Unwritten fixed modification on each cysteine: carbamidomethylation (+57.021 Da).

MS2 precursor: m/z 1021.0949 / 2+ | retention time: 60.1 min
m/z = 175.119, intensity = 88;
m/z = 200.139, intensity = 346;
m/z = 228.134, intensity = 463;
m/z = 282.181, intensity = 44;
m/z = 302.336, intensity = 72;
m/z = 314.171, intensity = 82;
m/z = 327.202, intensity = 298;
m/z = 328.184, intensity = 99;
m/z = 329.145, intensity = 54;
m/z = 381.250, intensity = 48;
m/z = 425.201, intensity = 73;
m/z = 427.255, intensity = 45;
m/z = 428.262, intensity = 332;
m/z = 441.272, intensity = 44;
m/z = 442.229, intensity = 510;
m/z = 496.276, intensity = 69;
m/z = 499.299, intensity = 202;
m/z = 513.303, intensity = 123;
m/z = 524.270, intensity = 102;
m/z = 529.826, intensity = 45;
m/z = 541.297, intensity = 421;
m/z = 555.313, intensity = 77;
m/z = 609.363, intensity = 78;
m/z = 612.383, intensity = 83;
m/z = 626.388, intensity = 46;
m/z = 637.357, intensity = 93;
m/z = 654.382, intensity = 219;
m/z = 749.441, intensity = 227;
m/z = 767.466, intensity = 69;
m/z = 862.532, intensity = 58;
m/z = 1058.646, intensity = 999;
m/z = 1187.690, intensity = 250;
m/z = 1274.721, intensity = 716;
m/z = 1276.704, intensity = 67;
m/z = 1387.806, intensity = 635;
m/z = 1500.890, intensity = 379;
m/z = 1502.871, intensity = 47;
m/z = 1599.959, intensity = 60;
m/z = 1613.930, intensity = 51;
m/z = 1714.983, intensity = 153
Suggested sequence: NLVDVILSEPVIHLAPGVR (confidence 0.99)
Modifications: none
Calculated mass: 2040.1732 Da
Explained intensity: 92%
Peak assignments:
175.12 y1
428.26 y4
499.30 y5
612.38 y6
749.44 y7
862.53 y8
1058.65 y10
529.83 y10^2+
1187.69 y11
1274.72 y12
1387.81 y13
1500.89 y14
1599.96 y15
1714.98 y16
228.13 b2
327.20 b3
442.23 b4
541.30 b5
654.38 b6
767.47 b7
1613.93 b15
425.20 b4-NH3
524.27 b5-NH3
637.36 b6-NH3
200.14 a2
513.30 a5
626.39 a6
282.18 int. LAP
314.17 int. VDV
427.26 int. LVDV
441.27 int. DVIL

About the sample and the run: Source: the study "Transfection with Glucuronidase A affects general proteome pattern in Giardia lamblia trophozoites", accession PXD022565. Sampled organism(s): Giardia duodenalis assemblage B. The sample: strain: WBC6; material: trophozoites; genotype: wild type (untransfected); medium: modified TYI-S-33. The proteins were cleaved with trypsin. The mass spectrometer used was Q Exactive HF, with HCD as the fragmentation method.